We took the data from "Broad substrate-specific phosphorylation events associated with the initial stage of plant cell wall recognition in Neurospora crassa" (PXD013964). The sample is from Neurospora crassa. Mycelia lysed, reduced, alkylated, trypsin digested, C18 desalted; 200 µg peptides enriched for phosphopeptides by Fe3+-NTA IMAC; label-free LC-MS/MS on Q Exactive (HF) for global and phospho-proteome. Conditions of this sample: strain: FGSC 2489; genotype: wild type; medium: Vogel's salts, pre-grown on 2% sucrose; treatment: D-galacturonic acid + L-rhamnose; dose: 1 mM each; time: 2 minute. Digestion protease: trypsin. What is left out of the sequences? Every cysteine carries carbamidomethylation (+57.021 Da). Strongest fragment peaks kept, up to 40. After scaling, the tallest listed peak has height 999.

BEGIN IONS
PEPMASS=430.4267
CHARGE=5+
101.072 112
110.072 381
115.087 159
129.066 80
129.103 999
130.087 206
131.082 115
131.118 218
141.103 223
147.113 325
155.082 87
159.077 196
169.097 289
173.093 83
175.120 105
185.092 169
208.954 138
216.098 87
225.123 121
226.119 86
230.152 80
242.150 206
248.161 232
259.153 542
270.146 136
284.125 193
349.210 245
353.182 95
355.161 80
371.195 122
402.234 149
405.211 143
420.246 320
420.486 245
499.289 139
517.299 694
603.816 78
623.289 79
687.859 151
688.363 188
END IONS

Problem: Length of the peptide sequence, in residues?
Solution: 20 amino acid residues.

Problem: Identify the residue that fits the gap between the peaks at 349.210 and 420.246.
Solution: The match is alanine (A): gap 71.036, residue mass 71.037.

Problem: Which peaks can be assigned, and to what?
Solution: 147.113 = y1 +K; 248.161 = y2 +T; 349.210 = y3 +T; 420.246 = y4 +A; 517.299 = y5 +P; 259.153 = y5++; 242.150 = b2 +LQ; 371.195 = b3 +E; 603.816 = b10++; 687.859 = b12++ +PA; 129.103 = y1-H2O; 130.087 = y1-NH3; 230.152 = y2-H2O; 402.234 = y4-H2O; 499.289 = y5-H2O; 225.123 = b2-NH3; 353.182 = b3-H2O; 141.103 = int PA-CO; 155.082 = int AT-H2O; 169.097 = int PA; 173.093 = int AT; 270.146 = int PAT; 284.125 = int PAD; 355.161 = int PADA; 101.072 = Q immonium; 110.072 = H immonium; 688.363 = b12++ 13C

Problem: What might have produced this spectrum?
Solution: {"LQEHDKQQAKPADAAPATTK": "99%"}

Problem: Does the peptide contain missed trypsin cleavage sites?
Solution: The peptide has 1, after K6.

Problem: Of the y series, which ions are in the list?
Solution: y1, y2, y3, y4 and y5.

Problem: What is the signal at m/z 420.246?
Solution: It is y4 at m/z 420.246: the last 4 residues (ATTK), charge 1+.